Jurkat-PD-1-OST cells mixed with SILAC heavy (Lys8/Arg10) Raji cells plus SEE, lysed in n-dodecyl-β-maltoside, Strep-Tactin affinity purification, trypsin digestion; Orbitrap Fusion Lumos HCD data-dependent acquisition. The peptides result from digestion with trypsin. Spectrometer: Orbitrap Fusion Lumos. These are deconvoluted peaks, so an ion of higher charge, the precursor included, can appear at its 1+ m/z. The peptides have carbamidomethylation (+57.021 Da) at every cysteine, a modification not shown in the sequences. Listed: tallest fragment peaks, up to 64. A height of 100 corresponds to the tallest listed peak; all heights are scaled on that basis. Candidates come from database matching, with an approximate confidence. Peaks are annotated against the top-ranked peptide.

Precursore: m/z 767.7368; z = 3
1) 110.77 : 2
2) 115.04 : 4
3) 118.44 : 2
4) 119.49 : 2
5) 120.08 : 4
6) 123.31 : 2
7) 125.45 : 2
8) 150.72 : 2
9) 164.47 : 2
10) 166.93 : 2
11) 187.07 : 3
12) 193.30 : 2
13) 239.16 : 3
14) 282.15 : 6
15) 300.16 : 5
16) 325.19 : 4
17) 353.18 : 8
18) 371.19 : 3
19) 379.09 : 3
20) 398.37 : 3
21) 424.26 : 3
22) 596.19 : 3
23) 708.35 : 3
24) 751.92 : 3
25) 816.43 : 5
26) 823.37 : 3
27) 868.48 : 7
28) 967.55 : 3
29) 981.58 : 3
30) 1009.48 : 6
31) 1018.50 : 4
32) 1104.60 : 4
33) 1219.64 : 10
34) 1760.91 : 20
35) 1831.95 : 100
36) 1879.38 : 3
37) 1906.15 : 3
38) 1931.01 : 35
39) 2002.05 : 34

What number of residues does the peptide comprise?
It has 22 residues.

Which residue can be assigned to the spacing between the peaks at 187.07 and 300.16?
Taking the difference yields 113.09, in agreement with leucine or isoleucine (L/I), residue mass 113.08.

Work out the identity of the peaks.
- y8, 868.48
- y9 +V, 967.55
- y10 +H, 1104.60
- y11 +D, 1219.64
- y14++ +ALV, 751.92
- y15++ +E, 816.43
- y16 +E, 1760.91
- y17 +A, 1831.95
- y18 +V, 1931.01
- y19 +A, 2002.05
- b2 +EG, 187.07
- b3 +L, 300.16
- b4 +A, 371.19
- b3-H2O, 282.15
- b4-H2O, 353.18

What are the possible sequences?
EGLAVAEEALVDHVAELTATPR[Label:13C(6)15N(4)] (confidence 99%)

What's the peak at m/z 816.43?
The ion at m/z 816.43 is y15++, corresponding to the last 15 residues (EALVDHVAELTATPR), charge 2+.